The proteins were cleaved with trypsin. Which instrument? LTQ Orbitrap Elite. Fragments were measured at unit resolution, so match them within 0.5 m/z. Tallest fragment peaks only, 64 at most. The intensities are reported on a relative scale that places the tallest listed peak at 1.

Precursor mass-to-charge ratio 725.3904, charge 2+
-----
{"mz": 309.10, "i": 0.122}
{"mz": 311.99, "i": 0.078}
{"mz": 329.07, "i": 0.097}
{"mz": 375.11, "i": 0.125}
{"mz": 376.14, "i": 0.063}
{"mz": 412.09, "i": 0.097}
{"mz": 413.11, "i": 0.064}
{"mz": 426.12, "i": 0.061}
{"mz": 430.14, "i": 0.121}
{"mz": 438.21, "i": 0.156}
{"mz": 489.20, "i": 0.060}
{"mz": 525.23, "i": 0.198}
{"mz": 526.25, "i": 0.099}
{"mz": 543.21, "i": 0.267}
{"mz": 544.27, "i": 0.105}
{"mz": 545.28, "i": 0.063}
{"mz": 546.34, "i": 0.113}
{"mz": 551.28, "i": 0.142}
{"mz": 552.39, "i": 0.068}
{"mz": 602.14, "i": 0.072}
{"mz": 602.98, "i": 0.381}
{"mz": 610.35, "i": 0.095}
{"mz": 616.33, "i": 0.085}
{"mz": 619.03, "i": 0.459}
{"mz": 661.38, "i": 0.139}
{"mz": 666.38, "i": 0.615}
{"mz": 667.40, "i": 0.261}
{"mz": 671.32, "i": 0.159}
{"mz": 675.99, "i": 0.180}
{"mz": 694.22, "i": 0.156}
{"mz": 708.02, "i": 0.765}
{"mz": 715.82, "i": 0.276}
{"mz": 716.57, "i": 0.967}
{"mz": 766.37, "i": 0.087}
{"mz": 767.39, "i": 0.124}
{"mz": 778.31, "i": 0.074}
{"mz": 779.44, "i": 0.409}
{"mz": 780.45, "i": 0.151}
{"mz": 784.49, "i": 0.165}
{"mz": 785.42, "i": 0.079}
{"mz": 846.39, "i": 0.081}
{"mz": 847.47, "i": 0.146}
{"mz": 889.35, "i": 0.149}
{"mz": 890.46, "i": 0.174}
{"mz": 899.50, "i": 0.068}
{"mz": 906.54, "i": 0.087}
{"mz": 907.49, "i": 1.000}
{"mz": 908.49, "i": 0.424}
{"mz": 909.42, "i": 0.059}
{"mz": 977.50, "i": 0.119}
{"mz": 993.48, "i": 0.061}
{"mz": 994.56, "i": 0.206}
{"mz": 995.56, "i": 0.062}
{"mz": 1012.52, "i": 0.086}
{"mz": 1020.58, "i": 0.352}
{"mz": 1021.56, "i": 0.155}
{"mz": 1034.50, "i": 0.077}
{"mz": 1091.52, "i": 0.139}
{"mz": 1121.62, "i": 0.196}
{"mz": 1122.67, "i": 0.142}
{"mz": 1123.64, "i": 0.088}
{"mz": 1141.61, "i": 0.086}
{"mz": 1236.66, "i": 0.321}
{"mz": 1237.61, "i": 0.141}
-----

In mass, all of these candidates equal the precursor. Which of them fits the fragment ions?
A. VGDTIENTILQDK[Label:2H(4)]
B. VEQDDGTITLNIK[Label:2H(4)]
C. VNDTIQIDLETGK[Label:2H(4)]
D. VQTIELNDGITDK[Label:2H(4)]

C.

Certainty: 99%
Annotation:
309.10	y3+
311.99	b3-NH3+
329.07	b3+
412.09	b4-H2O+
430.14	b4+
438.21	y4+
525.23	b5-H2O+
543.21	b5+
544.27	b5+ M+1
551.28	y5+
552.39	y5+ M+1
619.03	y11++
666.38	y6+
667.40	y6+ M+1
671.32	b6+
675.99	y12++
716.57	prec-H2O++
766.37	b7-H2O+
767.39	b7-NH3+
779.44	y7+
780.45	y7+ M+1
784.49	b7+
785.42	b7+ M+1
890.46	y8-NH3+
899.50	b8+
907.49	y8+
908.49	y8+ M+1
994.56	b9-H2O+
1012.52	b9+
1020.58	y9+
1021.56	y9+ M+1
1121.62	y10+
1122.67	y10+ M+1
1141.61	b10+
1236.66	y11+
1237.61	y11+ M+1